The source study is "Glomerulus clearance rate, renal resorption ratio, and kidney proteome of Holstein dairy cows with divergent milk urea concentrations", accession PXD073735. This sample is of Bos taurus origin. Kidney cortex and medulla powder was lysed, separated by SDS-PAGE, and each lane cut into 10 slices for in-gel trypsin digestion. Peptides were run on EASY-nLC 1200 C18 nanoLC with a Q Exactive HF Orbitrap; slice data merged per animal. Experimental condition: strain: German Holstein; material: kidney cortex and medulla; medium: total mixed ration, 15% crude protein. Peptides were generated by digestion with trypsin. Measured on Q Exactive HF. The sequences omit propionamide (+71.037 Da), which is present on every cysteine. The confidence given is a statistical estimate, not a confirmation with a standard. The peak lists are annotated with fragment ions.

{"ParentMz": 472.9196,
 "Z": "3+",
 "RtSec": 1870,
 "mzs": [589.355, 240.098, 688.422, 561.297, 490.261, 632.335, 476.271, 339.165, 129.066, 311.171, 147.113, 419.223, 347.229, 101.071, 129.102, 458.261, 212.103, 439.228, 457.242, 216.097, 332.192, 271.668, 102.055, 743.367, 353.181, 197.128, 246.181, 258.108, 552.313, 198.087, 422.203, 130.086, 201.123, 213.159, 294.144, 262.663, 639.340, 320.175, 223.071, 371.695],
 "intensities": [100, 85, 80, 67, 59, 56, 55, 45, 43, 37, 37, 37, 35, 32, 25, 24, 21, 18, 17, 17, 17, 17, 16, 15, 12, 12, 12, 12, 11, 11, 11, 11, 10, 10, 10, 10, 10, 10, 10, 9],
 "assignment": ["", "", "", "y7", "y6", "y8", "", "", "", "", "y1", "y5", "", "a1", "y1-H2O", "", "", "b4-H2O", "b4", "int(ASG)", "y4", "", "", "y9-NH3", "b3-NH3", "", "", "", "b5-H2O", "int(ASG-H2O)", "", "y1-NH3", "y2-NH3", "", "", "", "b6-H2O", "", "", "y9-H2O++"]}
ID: QLQSISQAAASGGAK
ID confidence: very high
Alternative assignments: none
Elemental formula: C58H101N19O22
Monoisotopic mass: 1415.7369 Da
Mass error: +0.1 ppm
Matched intensity: 42%
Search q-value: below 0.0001
From protein: Cytoplasmic dynein 1 heavy chain 1 (DYNC1H1, E1BDX8)
Protein's organism: Bos taurus
Observed mass: 1415.737 Da
Residues the ladder does not order: Q1-S4, I5-Q7, G12-A14